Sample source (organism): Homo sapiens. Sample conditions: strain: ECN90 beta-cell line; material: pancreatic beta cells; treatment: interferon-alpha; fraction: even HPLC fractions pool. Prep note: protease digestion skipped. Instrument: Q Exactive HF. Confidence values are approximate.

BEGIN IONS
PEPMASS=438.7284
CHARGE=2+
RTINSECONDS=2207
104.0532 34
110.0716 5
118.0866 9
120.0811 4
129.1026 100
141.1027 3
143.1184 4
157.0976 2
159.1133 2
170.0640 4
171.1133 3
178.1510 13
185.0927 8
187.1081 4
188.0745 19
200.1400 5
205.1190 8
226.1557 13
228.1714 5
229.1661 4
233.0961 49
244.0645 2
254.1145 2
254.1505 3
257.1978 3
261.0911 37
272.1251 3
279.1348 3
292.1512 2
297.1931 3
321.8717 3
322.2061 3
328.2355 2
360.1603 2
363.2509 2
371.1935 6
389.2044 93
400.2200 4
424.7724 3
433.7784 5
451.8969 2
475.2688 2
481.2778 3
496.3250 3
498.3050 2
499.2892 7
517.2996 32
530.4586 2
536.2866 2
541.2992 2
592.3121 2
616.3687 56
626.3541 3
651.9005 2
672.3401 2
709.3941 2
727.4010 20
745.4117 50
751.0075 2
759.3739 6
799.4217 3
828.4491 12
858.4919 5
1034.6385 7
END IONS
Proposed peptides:
- MEVKPSSV: 0.99
Mods: none
Molecular formula: C37H65N9O13S
Mass error: -0.0 ppm
Explained intensity: 64%
Species: Homo sapiens
Stretches of unproven order: none
Fragment annotation: {"104.0532": "imm. M", "118.0866": "y1", "157.0976": "int(PS-28)", "185.0927": "int(PS)", "187.1081": "y2-18", "205.1190": "y2", "226.1557": "int(KP)", "228.1714": "int(VK)", "233.0961": "a2", "254.1145": "int(PSS-18)", "261.0911": "b2", "272.1251": "int(PSS)", "292.1512": "y3", "360.1603": "b3", "371.1935": "y4-18", "389.2044": "y4", "400.2200": "int(KPSS)", "499.2892": "y5-18", "517.2996": "y5", "616.3687": "y6", "672.3401": "b6", "727.4010": "y7-18", "745.4117": "y7", "759.3739": "b7"}